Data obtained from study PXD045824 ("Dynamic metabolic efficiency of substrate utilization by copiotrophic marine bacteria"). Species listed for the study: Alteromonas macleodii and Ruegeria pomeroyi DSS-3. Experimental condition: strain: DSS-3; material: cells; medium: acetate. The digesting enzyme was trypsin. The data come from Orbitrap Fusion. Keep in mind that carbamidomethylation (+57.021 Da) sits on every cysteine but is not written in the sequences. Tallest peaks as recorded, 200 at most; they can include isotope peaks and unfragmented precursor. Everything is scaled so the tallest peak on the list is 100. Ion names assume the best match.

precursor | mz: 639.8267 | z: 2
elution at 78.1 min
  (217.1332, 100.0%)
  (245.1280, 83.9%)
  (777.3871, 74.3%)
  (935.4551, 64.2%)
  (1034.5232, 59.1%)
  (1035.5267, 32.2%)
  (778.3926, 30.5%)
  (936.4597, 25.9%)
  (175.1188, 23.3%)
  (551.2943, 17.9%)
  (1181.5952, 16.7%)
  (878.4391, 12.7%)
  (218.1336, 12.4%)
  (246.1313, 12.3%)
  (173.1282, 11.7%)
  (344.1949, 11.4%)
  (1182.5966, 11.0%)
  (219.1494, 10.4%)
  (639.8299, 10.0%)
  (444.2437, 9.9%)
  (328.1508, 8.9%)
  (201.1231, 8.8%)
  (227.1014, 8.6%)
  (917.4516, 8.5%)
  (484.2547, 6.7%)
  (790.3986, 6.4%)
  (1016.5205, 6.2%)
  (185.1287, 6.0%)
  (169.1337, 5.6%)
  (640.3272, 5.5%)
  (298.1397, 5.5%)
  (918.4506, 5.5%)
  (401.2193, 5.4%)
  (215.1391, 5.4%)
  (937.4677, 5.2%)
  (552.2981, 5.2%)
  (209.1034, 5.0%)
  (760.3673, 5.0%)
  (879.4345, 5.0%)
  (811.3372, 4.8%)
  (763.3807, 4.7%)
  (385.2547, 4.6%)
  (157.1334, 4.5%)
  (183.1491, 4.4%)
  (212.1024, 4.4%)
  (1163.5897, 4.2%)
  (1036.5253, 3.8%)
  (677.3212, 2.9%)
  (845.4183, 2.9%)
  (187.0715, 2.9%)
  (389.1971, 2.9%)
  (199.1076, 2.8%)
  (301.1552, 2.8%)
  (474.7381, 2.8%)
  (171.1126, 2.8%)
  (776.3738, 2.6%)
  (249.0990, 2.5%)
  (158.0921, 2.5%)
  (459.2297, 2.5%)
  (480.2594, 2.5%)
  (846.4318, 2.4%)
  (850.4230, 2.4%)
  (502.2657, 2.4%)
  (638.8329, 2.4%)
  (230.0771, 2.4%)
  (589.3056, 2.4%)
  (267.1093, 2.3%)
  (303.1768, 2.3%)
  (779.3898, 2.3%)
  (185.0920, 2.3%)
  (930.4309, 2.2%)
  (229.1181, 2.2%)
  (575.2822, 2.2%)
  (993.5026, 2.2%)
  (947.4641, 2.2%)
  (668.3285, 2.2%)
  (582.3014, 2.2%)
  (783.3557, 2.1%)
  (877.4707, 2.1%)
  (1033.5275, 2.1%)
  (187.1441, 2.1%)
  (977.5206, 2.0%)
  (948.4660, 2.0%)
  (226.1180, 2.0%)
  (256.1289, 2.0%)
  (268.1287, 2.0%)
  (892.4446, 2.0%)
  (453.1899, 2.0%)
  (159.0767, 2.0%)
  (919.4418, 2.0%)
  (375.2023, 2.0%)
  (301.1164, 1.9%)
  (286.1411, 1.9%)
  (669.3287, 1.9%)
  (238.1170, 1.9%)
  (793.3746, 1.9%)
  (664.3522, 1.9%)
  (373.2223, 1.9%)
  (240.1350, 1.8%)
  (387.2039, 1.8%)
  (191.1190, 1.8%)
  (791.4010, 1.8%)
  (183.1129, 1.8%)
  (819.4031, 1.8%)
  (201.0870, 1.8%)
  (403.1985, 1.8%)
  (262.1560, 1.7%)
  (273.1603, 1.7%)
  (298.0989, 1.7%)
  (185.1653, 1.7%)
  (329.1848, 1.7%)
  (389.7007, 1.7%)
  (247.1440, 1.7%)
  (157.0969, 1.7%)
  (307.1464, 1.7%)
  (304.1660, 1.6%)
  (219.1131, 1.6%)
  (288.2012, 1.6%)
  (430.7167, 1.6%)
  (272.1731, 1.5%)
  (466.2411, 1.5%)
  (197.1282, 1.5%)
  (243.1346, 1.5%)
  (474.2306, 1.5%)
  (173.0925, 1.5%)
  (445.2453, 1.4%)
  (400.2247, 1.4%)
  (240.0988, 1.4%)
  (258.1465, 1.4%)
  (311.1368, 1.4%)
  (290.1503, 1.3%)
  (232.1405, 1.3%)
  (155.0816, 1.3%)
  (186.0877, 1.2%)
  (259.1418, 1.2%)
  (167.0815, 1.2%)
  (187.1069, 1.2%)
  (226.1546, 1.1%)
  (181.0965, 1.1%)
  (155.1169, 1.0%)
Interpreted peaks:
* 175.1188 = y1
* 480.2594 = y4
* 551.2943 = y5
* 777.3871 = y7
* 389.1971 = y7++
* 878.4391 = y8
* 935.4551 = y9
* 1034.5232 = y10
* 1181.5952 = y11
* 245.1280 = b2
* 344.1949 = b3
* 401.2193 = b4
* 502.2657 = b5
* 158.0921 = y1-NH3
* 259.1418 = y2-NH3
* 760.3673 = y7-NH3
* 430.7167 = y8-H2O++
* 917.4516 = y9-H2O
* 459.2297 = y9-H2O++
* 1016.5205 = y10-H2O
* 1163.5897 = y11-H2O
* 582.3014 = y11-H2O++
* 484.2547 = b5-H2O
* 217.1332 = a2
* 373.2223 = a4
* 639.8299 = parent++
* 157.0969 = VG internal
* 159.0767 = GT internal
* 171.1126 = TP-CO internal
* 173.0925 = EA-CO internal
* 181.0965 = TP-H2O internal
* 199.1076 = TP internal
* 201.0870 = EA internal
* 219.1494 = FV-CO internal
* 227.1014 = PE internal
* 238.1170 = GTP-H2O internal
* 240.1350 = VGT-H2O internal
* 247.1440 = FV internal
* 256.1289 = GTP internal
* 258.1465 = VGT internal
* 298.1397 = PEA internal
* 304.1660 = FVG internal
* 328.1508 = TPE internal
* 246.1313 = b2 iso1
* 389.7007 = y7++ iso1
* 552.2981 = y5 iso1
* 640.3272 = parent++ iso1
* 778.3926 = y7 iso1
* 779.3898 = y7 iso2
* 879.4345 = y8 iso1
* 918.4506 = y9-H2O iso1
* 936.4597 = y9 iso1
* 937.4677 = y9 iso2
* 1035.5267 = y10 iso1
* 1036.5253 = y10 iso2
* 1182.5966 = y11 iso1
Top hit: PFVGTPEAGFTR (prob. 99%)
PTMs: none
Molecular formula: C59H87N15O17
Calculated monoisotopic mass: 1277.6404 Da
Share of listed intensity explained: 76%
Cleavages seen: 8 of 11